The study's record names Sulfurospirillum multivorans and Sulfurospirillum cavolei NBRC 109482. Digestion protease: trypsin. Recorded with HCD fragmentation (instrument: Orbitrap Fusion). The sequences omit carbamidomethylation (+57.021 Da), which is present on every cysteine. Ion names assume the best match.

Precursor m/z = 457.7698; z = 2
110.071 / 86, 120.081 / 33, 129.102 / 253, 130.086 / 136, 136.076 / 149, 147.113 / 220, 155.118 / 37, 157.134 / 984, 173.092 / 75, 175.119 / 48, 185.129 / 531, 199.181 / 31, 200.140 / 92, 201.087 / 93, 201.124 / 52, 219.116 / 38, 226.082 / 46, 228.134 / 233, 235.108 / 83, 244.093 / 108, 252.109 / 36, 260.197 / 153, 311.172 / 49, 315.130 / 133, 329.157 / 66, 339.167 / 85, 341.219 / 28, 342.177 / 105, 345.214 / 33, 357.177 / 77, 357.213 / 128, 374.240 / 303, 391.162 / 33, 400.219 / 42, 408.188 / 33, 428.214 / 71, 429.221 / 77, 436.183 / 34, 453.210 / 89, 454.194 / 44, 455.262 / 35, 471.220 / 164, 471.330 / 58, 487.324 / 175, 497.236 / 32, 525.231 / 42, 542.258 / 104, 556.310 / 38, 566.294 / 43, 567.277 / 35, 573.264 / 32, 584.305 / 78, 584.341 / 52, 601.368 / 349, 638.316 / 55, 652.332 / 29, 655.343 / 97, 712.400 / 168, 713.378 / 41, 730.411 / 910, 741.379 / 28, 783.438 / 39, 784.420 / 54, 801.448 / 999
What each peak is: 129.102 is y1-H2O, 130.086 is y1-NH3, 147.113 is y1, 157.134 is a2, 173.092 is int AE-CO, 185.129 is b2, 200.140 is int NL-CO, 201.087 is int AE, 226.082 is int EN-H2O, 228.134 is int NL, 244.093 is int EN, 260.197 is y2, 315.130 is int AEN, 339.167 is int ENL-H2O, 341.219 is int LNL, 342.177 is int NLN, 357.177 is int ENL, 357.213 is y3-NH3, 374.240 is y3, 400.219 is a4, 428.214 is b4, 455.262 is int NLNL, 471.220 is int ENLN, 487.324 is y4, 584.341 is y5-NH3, 601.368 is y5, 638.316 is b6-NH3, 655.343 is b6, 712.400 is y6-H2O, 713.378 is y6-NH3, 730.411 is y6, 783.438 is y7-H2O, 784.420 is y7-NH3, 801.448 is y7
Peptide candidates:
1) LAENLNLK | 50%
2) LAENLNIK | 50%